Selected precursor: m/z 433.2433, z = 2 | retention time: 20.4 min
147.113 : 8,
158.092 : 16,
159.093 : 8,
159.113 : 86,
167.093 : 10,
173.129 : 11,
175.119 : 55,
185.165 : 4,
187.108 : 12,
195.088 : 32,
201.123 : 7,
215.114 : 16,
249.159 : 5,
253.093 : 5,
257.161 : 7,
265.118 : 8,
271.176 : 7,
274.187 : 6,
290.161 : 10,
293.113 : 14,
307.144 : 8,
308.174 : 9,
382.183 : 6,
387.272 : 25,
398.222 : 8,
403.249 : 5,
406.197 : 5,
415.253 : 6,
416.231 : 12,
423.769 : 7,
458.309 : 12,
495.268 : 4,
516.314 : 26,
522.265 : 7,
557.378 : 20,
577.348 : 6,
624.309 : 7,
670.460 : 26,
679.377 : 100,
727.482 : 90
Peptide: SVYEIVR (near certain)
Modifications: none | Molecular formula: C39H64N10O12 | Precursor error: +1.8 ppm | Share of listed intensity explained: 50% | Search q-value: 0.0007 | Residues whose order the peaks leave open: S1-V2
Annotated peaks:
147.113 : 8 [unassigned],
158.092 : 16 [y1-NH3],
159.093 : 8 [unassigned],
159.113 : 86 [a2],
167.093 : 10 [unassigned],
173.129 : 11 [unassigned],
175.119 : 55 [y1],
185.165 : 4 [unassigned],
187.108 : 12 [b2],
195.088 : 32 [unassigned],
201.123 : 7 [unassigned],
215.114 : 16 [unassigned],
249.159 : 5 [unassigned],
253.093 : 5 [unassigned],
257.161 : 7 [y2-NH3],
265.118 : 8 [internal YE-CO],
271.176 : 7 [unassigned],
274.187 : 6 [y2],
290.161 : 10 [unassigned],
293.113 : 14 [internal YE],
307.144 : 8 [unassigned],
308.174 : 9 [unassigned],
382.183 : 6 [unassigned],
387.272 : 25 [y3],
398.222 : 8 [unassigned],
403.249 : 5 [unassigned],
406.197 : 5 [internal YEI],
415.253 : 6 [unassigned],
416.231 : 12 [unassigned],
423.769 : 7 [unassigned],
458.309 : 12 [unassigned],
495.268 : 4 [unassigned],
516.314 : 26 [y4],
522.265 : 7 [unassigned],
557.378 : 20 [unassigned],
577.348 : 6 [unassigned],
624.309 : 7 [unassigned],
670.460 : 26 [unassigned],
679.377 : 100 [y5],
727.482 : 90 [unassigned]
Apparently also in the isolation window: HGLVGLIR (2+), giving 195.088 b2, 308.174 b3, 458.309 y4, 557.378 y5, 577.348 b6, 670.460 y6, 727.482 y7

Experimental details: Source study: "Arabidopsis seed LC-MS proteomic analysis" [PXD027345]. Sample organism: Arabidopsis thaliana. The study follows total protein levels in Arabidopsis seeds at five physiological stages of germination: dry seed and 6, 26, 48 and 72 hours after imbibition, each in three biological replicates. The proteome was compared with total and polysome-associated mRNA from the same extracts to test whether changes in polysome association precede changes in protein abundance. Sample conditions: strain: Columbia-0; material: germinating seeds; genotype: wild type; extract: total protein, chloroform/methanol precipitation, tryptic digest. The protease here was trypsin. Instrument = Q Exactive HF; fragmentation = HCD.